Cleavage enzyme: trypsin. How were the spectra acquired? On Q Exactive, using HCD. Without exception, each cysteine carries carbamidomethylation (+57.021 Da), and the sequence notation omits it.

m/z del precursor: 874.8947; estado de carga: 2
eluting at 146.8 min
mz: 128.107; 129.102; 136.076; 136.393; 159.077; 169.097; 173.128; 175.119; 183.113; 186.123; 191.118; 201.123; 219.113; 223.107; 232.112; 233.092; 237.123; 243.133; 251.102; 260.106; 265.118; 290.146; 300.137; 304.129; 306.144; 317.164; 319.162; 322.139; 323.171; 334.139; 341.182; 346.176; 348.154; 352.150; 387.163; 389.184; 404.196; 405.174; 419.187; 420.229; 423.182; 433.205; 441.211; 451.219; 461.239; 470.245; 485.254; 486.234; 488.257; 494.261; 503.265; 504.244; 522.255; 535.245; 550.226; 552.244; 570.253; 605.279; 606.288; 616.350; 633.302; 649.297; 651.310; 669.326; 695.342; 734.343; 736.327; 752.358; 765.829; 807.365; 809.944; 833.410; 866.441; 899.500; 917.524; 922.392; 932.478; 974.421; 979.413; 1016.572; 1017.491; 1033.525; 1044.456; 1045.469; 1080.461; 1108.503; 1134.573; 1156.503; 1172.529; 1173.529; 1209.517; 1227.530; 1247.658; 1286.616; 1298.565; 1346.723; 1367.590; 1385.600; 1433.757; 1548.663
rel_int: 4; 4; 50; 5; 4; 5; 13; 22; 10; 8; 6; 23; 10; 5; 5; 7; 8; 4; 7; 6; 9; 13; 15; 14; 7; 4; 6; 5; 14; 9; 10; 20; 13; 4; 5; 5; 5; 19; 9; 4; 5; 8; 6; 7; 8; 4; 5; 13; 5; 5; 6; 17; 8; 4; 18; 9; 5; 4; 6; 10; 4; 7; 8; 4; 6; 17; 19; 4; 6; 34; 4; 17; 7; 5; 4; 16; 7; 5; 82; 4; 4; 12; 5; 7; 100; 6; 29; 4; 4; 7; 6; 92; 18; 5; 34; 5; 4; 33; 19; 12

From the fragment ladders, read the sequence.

Converting the precursor at m/z 874.8947 (2+) to neutral mass gives 1747.775 Da.

We read the y series from the C-terminus, starting from water plus a proton (19.018):
y1 175.119: +156.101 = R
y2 290.146: +115.027 = D
y3 419.187: +129.041 = E
y4 550.226: +131.039 = M
y5 649.297: +99.071 = V
y6 736.327: +87.030 = S
y7 807.365: +71.038 = A
y8 922.392: +115.027 = D
y9 979.413: +57.021 = G
y10 1080.461: +101.048 = T
y11 1227.530: +147.069 = F
y12 1298.565: +71.035 = A
y13 1385.600: +87.035 = S
y14 1548.663: +163.063 = Y
Final y -> MH+: 200.12 = possibly L/I + S, or T + V (order not shown)

b series from the N-terminal end, starting value H+ (1.007):
b2 201.123: +200.116 = possibly L/I + S, or T + V (order not shown)
b4 451.219: +250.096 = possibly S + Y (order not shown)
b5 522.255: +71.036 = A
b6 669.326: +147.071 = F

What the steps support is [200.116 Da]YSAFTGDASVMEDR; they leave the rest open.

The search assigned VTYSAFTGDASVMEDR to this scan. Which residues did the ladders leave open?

VT accounts for the 200.116 gap (calc. 200.116).
Total: 1747.772 Da calculated, 1747.775 Da from the precursor.

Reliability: 99%
Ions assigned:
y10 1080.461
y11 1227.530
y9 979.413
immonium Y 136.076
y7 807.365
y12 1298.565
y13 1385.600
b2 201.123
y1 175.119
b3-H2O 346.176
y6 736.327
y4 550.226
b5-H2O 504.244
y8 922.392
YSA-H2O internal 304.129
a2 173.128
y2 290.146
y14 1548.663
AF internal 219.113
b2-H2O 183.113
y3 419.187
TY internal 265.118
TYS-H2O internal 334.139
b6-H2O 651.310
b4-H2O 433.205
TY-CO internal 237.123
b5 522.255
b4 451.219
YS internal 251.102
y5 649.297
SAF internal 306.144
YS-H2O internal 233.092
y14-H2O++ 765.829
y11-H2O 1209.517
AF-CO internal 191.118
YSA internal 322.139
a5 494.261
ASVM internal 389.184
YS-CO internal 223.107
b6 669.326
y13-H2O 1367.590
TYS internal 352.150
SA internal 159.077
b7-H2O 752.358